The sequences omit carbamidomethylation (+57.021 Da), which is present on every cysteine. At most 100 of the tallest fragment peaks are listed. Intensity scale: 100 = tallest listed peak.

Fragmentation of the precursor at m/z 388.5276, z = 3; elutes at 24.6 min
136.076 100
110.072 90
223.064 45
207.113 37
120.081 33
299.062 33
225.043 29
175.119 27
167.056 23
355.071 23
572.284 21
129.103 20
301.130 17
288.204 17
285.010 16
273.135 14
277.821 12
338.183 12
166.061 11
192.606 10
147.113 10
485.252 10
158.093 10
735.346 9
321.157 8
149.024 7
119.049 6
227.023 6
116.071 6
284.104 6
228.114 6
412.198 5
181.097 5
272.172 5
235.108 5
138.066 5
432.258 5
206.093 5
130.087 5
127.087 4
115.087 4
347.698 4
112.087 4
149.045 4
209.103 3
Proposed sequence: KYHYSFYR
Assignment confidence: 99%
Not ruled out: none
Molecular formula: C57H74N14O13; Explained intensity: 55%; Bonds covered: 5 of 7; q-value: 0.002; Protein: Alpha-2-macroglobulin (A2M, F6QAD8); Precursor neutral mass: 1162.561 Da
Assigned peaks:
- 110.072: immonium H
- 112.087: immonium R-NH3
- 120.081: immonium F
- 136.076: immonium Y
- 158.093: y1-NH3
- 175.119: y1
- 207.113: int. SF-CO
- 235.108: int. SF
- 273.135: int. YH-CO
- 301.130: int. YH
- 321.157: y2-NH3
- 338.183: y2
- 412.198: b3-NH3
- 485.252: y3
- 572.284: y4
- 735.346: y5

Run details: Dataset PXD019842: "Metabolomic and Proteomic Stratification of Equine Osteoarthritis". Sample species: Equus caballus. Experimental condition: material: synovial fluid; extract: native (no depletion). The protein sample was treated with trypsin for digestion. The experiment used Q Exactive as its mass spectrometer.